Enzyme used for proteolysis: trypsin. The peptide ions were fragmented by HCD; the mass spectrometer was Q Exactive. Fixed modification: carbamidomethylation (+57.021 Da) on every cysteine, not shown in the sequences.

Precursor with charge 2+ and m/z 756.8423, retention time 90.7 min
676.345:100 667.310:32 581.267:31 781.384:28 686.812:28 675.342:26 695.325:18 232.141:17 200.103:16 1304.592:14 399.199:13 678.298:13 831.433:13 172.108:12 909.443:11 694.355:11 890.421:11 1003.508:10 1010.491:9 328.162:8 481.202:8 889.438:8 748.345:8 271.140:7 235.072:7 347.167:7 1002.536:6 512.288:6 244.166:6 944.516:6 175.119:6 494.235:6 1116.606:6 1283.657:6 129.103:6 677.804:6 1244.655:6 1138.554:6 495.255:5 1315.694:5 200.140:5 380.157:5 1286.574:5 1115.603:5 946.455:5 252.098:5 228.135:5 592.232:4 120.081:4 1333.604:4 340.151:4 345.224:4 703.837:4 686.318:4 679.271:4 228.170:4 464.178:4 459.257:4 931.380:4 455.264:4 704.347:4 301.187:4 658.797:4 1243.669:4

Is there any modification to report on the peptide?
Yes, it carries acetylation on the N-terminus and oxidation on M1.

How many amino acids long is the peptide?
13 amino acid residues.

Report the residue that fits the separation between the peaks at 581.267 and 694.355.
The step is 113.088; leucine or isoleucine (L/I) has residue mass 113.084 and matches it.

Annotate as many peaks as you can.
- y1 +R, 175.119
- y2 +G, 232.141
- y3 +D, 347.167
- y4 +F, 494.235
- y5 +S, 581.267
- y6 +I, 694.355
- y7 +S, 781.384
- y8 +Q, 909.443
- y9 +T, 1010.491
- y10 +Q, 1138.554
- y6-H2O, 676.345
- immonium F, 120.081

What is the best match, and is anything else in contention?
#1 (+42.01)-M(+15.99)QGQTQSISFDGR, 99%

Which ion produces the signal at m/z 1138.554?
mz=1138.554; ion=y10; description=the last 10 residues (QTQSISFDGR), charge 1+

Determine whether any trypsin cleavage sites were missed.
None.

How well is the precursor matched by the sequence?
The computed m/z is 756.8410; the error is therefore +1.7 ppm.